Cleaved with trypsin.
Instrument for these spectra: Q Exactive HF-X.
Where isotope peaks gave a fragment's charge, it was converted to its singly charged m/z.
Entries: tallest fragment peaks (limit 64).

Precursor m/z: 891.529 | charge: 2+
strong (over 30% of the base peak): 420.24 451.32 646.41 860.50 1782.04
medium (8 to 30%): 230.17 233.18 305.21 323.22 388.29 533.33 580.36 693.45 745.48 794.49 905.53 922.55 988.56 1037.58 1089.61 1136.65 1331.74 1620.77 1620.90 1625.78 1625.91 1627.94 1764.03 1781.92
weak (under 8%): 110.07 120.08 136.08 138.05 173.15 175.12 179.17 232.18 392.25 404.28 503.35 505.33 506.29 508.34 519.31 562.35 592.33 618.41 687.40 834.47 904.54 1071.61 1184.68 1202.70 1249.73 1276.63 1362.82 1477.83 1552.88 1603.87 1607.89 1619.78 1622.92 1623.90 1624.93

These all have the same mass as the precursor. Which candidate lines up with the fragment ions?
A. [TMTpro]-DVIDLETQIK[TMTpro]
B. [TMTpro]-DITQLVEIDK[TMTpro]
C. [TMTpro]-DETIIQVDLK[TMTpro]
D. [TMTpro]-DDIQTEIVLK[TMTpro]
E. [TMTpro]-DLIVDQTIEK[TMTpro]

It's E: [TMTpro]-DLIVDQTIEK[TMTpro]. Match counts for b and y ions: 7 for A, 6 for B, 4 for C, 4 for D and 18 for E.

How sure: 0.99
Assignments: 305.21 [intact tag], 392.25 [a(1)+], 420.24 [b(1)+], 451.32 [y(1)+], 505.33 [a(2)+], 533.33 [b(2)+], 562.35 [y(2)-H2O+], 580.36 [y(2)+], 618.41 [a(3)+], 646.41 [b(3)+], 693.45 [y(3)+], 745.48 [b(4)+], 794.49 [y(4)+], 860.50 [b(5)+], 904.54 [y(5)-H2O+], 905.53 [y(5)-NH3+], 922.55 [y(5)+], 988.56 [b(6)+], 1037.58 [y(6)+], 1071.61 [b(7)-H2O+], 1089.61 [b(7)+], 1136.65 [y(7)+], 1184.68 [b(8)-H2O+], 1202.70 [b(8)+], 1249.73 [y(8)+], 1331.74 [b(9)+], 1362.82 [y(9)+], 1782.04 [prec+]